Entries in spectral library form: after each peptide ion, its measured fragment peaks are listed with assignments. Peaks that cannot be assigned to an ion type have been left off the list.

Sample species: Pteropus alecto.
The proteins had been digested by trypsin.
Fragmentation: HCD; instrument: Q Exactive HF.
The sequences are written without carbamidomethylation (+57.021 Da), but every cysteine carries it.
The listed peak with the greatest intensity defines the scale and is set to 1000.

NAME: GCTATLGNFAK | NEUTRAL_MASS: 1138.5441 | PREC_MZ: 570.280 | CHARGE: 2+
| Mass | Relative intensity | annotation |
| :-: | :-: | :-: |
| 120.0812 | 1000 | F immonium |
| 129.1025 | 645 | y1-18 |
| 130.0865 | 310 | y1-17 |
| 133.0431 | 138 | C(cam) immonium |
| 147.1131 | 431 | y1 |
| 173.0925 | 176 | internal TA |
| 190.0644 | 170 | a2 |
| 215.1385 | 102 | internal TL |
| 218.0596 | 456 | b2 |
| 218.1505 | 188 | y2 |
| 301.0957 | 129 | b3-18 |
| 319.1407 | 137 | internal GNF |
| 365.2197 | 157 | y3 |
| 452.7483 | 176 | y9-18^2 |
| 479.2633 | 115 | y4 |
| 536.2841 | 549 | y5 |
| 649.3679 | 247 | y6 |
| 750.4171 | 399 | y7 |
| 821.4507 | 224 | y8 |
| 922.4976 | 340 | y9 |
Certainty: secure